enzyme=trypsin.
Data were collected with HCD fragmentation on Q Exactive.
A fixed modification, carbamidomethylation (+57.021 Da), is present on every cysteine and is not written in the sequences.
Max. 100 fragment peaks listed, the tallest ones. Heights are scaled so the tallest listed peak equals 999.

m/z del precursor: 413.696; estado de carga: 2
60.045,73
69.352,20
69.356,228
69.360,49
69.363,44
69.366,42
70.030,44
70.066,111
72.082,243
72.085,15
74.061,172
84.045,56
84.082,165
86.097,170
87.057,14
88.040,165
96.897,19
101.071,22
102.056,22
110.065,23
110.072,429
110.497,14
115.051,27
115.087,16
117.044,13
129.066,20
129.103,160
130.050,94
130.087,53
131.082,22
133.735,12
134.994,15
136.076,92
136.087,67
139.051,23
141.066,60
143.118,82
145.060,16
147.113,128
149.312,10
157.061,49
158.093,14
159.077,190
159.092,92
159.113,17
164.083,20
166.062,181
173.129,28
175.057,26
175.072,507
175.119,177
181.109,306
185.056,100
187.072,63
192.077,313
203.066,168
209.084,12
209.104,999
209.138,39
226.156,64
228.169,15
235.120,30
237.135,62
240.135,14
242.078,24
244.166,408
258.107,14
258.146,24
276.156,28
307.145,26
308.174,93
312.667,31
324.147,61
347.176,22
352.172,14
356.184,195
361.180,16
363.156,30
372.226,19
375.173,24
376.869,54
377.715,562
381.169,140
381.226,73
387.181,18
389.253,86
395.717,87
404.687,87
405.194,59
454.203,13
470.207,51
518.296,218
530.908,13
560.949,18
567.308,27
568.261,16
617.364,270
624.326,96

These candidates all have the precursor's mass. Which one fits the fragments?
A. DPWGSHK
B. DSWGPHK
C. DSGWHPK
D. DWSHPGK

Option C. Looking at matched b and y ions, we get 2 for A, 6 for B, 8 for C and 2 for D.

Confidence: very high
What each peak is: 60.05 Imm-S, 70.07 Imm-P, 84.08 Imm-K-NH3, 88.04 a1, 110.07 Imm-H, 129.10 y1-H2O, 130.09 y1-NH3, 147.11 y1, 159.09 Imm-W, 175.07 a2, 185.06 b2-H2O, 203.07 b2, 226.16 y2-H2O, 242.08 b3-H2O, 244.17 y2, 312.67 y5++, 347.18 y6-H2O++, 356.18 y6++, 381.17 internal GWH, 381.23 y3, 567.31 y4, 624.33 y5
Apparently also in the isolation window: AHVETLR, charge 2, m/z 413.23; its peaks: 175.12 y1, 209.10 b2, 308.17 b3, 389.25 y3, 518.30 y4, 617.36 y5